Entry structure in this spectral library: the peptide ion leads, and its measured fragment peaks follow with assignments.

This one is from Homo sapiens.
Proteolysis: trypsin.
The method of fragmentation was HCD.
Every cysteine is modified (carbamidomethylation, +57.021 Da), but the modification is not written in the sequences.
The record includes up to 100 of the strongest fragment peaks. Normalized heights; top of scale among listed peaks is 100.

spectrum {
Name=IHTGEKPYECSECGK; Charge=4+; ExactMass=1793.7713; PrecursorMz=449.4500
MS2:
110.072 [44] [immonium H]
111.056 [5]
115.087 [9]
116.017 [34]
116.071 [6]
127.051 [3]
129.066 [12]
129.103 [72] [y1-H2O]
130.050 [12]
130.066 [6]
130.087 [19] [y1-NH3]
133.043 [55] [immonium C(cam)]
136.076 [17] [immonium Y]
147.113 [31] [y1]
153.067 [3]
155.082 [3]
159.077 [5] [TG internal]
166.062 [42]
171.077 [5]
173.093 [3]
175.120 [10]
178.135 [4]
181.062 [8]
186.124 [14] [y2-H2O]
187.109 [8] [y2-NH3]
189.088 [5] [SE-CO internal]
190.052 [11]
195.114 [5]
199.072 [10] [SE-H2O internal]
204.135 [54] [y2]
217.082 [8] [SE internal]
218.061 [8] [CG internal]
223.156 [16] [a2]
232.142 [5]
233.129 [39] [PY-CO internal]
234.124 [28]
236.071 [3]
237.136 [10]
239.115 [12] [HT internal]
240.136 [6]
241.132 [5]
244.076 [5]
251.151 [99] [b2]
258.156 [3]
260.197 [14]
261.124 [20] [PY internal]
267.116 [16]
272.071 [5] [EC-H2O internal]
279.136 [6]
288.122 [4] [TGE internal]
290.082 [4] [EC internal]
293.115 [4] [YE internal]
334.188 [3] [b3-H2O]
346.157 [6] [y3-H2O]
347.138 [12] [y3-NH3]
352.198 [15] [b3]
361.027 [9]
363.025 [15]
364.165 [100] [y3]
366.165 [6]
377.114 [5] [ECS internal]
385.245 [43]
390.166 [20] [PYE internal]
392.173 [7]
404.197 [3]
416.216 [5] [TGEK internal]
425.182 [5] [HTGE internal]
432.234 [5]
433.222 [4]
442.206 [3]
474.229 [16]
475.196 [47] [y4-H2O]
493.208 [30] [y4]
518.266 [6] [EKPY internal]
520.254 [9] [b5-H2O]
526.206 [9]
538.265 [17] [b5]
543.257 [9]
544.227 [5]
555.294 [7]
561.266 [11]
562.229 [12] [y5-H2O]
580.240 [47] [y5]
612.332 [5]
614.230 [6]
630.387 [5]
631.259 [6]
644.302 [3]
648.344 [7] [b6-H2O]
666.358 [5] [b6]
667.372 [5]
676.333 [7]
723.250 [4] [y6-NH3]
740.274 [6] [y6]
759.382 [6]
777.383 [16]
787.378 [5]
805.378 [15]
822.402 [5]
965.412 [6]
}
Chance of being right: 90%
Other possibilities: LHTGEKPYECSECGK, probability 10%

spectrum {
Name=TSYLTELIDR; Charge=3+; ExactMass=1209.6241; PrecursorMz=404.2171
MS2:
116.071 [9]
118.459 [3]
120.081 [7]
126.774 [3]
129.103 [4]
130.052 [3]
134.994 [20]
136.076 [38] [immonium Y]
143.082 [4]
152.193 [3]
153.005 [4]
154.341 [3]
158.093 [4] [y1-NH3]
161.093 [21] [a2]
175.120 [100] [y1]
189.088 [18] [b2]
191.010 [3]
202.120 [5] [y3^2]
213.089 [9]
214.156 [6]
215.434 [3]
223.109 [84] [SY-CO internal]
241.083 [6]
244.660 [4]
251.104 [9] [SY internal]
273.120 [11] [y2-NH3]
275.364 [4]
290.147 [71] [y2]
298.179 [7]
306.999 [6]
316.158 [5]
325.165 [37]
326.173 [8]
334.140 [7] [b3-H2O]
346.152 [7]
412.242 [6]
421.244 [39] [y7-H2O^2]
461.241 [8]
493.774 [5]
502.781 [31] [y8-H2O^2]
516.315 [76] [y4]
524.373 [5]
530.057 [4]
537.286 [17]
546.294 [27] [y9-H2O^2]
548.275 [8] [b5-H2O]
614.279 [5]
627.350 [7] [y5-H2O]
641.294 [5]
645.355 [6] [y5]
649.332 [6]
659.309 [8]
677.316 [41] [b6-H2O]
756.392 [49]
841.480 [66] [y7-H2O]
}
Chance of being right: 99%

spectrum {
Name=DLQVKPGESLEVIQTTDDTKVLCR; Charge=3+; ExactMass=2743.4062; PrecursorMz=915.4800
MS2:
101.071 [47] [immonium Q]
102.055 [10] [immonium E]
110.072 [26]
112.087 [5] [immonium R-NH3]
115.087 [5]
120.081 [65]
129.066 [10]
129.102 [100]
130.065 [14]
130.086 [7]
131.118 [6]
132.076 [9]
133.043 [7] [immonium C(cam)]
136.076 [47]
141.102 [6]
147.113 [11]
155.082 [16]
158.092 [5] [y1-NH3]
159.092 [25]
169.134 [8]
173.129 [19]
175.119 [28] [y1]
177.102 [10]
183.112 [9]
185.092 [5]
185.165 [8]
186.087 [6]
191.117 [9]
193.097 [5]
197.128 [7]
198.087 [5]
199.071 [5]
199.107 [7]
200.139 [9]
201.123 [59] [a2]
205.097 [6]
212.103 [7]
213.086 [6]
213.159 [5]
215.139 [5]
217.081 [5]
225.123 [5]
226.083 [11]
226.119 [5]
227.103 [5]
228.134 [11]
228.170 [8]
229.118 [33] [b2]
230.116 [6]
240.133 [7]
242.150 [9]
243.108 [15]
246.146 [9]
284.124 [16] [PGE internal]
303.177 [7]
330.166 [5] [ESL internal]
335.149 [8] [y2]
357.177 [54] [b3]
371.156 [7] [PGES internal]
448.234 [17] [y3]
456.244 [22] [b4]
466.228 [5]
484.242 [5] [PGESL internal]
547.302 [16] [y4]
554.277 [5] [y9^2]
612.333 [5]
613.278 [17] [PGESLE internal]
660.317 [9] [y11-NH3^2]
675.394 [6] [y5]
712.348 [16]
741.379 [15]
776.445 [27] [y6]
825.432 [4]
826.434 [5]
840.446 [14]
844.421 [5]
891.470 [19] [y7]
920.426 [5]
936.464 [5]
954.497 [9] [b9]
1006.503 [15] [y8]
1007.494 [9]
1067.562 [7] [b10]
1081.040 [7] [y19^2]
1081.545 [17] [y19^2 13C]
1107.543 [18] [y9]
1154.625 [5]
1154.994 [5]
1196.606 [13] [b11]
1198.573 [5]
1208.596 [31] [y10]
1296.677 [6]
1301.621 [5]
1318.624 [7]
1319.633 [17] [y11-NH3]
1336.649 [17] [y11]
1449.733 [13] [y12]
1465.619 [5]
1466.640 [5]
1631.783 [5]
}
Chance of being right: 99%